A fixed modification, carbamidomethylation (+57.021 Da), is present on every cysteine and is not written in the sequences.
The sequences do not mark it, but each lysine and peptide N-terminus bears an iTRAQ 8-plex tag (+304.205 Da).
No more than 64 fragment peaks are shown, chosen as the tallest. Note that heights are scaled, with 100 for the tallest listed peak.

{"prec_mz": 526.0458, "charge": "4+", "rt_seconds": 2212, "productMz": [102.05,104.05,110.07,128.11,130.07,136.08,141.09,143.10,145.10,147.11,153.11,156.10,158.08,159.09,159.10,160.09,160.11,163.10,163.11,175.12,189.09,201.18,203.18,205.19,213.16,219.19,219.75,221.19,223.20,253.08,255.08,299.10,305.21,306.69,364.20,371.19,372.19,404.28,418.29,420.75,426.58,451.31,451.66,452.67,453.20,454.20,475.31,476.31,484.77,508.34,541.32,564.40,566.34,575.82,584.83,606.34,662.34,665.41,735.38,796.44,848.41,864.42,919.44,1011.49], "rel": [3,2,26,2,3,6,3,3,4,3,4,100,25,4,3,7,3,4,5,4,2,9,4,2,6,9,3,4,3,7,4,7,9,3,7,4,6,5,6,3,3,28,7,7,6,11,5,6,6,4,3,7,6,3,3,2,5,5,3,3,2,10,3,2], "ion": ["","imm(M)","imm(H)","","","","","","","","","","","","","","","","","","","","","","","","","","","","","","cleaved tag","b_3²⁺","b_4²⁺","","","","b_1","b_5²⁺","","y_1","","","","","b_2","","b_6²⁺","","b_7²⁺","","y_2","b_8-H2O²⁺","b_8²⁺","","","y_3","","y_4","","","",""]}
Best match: LGHDLQLSHMVDK - confident
Chemical formula: C78[13C]14H153N25[15N]2O26S
Precursor mass error: -3.3 ppm
Intensity explained: 26%
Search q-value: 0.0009
Measured neutral mass: 2100.154 Da
Residues whose order the peaks leave open: none

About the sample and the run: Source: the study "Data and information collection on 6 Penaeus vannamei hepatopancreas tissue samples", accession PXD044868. Sample source (organism): Penaeus vannamei. Sample details: material: hepatopancreas; treatment: white spot syndrome virus infection; time: 12 h post infection. Cleavage enzyme: trypsin. Mass spectrometer: Q Exactive HF.